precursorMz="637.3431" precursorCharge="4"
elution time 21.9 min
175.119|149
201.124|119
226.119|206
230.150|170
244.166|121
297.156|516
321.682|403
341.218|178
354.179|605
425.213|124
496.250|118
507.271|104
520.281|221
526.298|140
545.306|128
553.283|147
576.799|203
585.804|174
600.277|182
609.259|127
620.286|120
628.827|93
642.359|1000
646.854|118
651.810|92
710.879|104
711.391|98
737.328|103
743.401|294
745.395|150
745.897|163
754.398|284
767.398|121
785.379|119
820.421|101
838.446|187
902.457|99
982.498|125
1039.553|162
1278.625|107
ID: TKPQAPGTAKPSQQSPAQTPAQQAK (prob. 0.90)
Molecular formula: C108H180N34O37; Error: +7.2 ppm; Cleavages seen: 9 of 24; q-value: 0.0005; Source protein: Protein piccolo (Pclo, Q9QYX7); Measured neutral mass: 2545.343 Da; Order taken from the database: T1-K2, P3-A5, P6-Q13, P16-A17, A21-K25
Explained peaks:
y6: 642.359
int. QAPG: 354.179
int. PQA: 297.156
y6^2: 321.682
y7: 743.401
b15^2: 754.398
y10^2: 520.281
int. PQ: 226.119
b17^2: 838.446
b2: 230.150
b15-H2O^2 M+1: 745.897
y10: 1039.553
b15-H2O^2: 745.395
b5: 526.298
y5: 545.306
int. PAQQ: 425.213
y2-NH3: 201.124
int. PAQQA: 496.250
b13^2: 646.854
b14^2: 710.879

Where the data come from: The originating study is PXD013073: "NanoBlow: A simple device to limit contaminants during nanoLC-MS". Sampled organism(s): Mus musculus. Experimental condition: material: brain tryptic digest; dose: 100 ng peptide injected. The protease used was trypsin. Spectra were acquired by HCD fragmentation; the instrument was Q Exactive.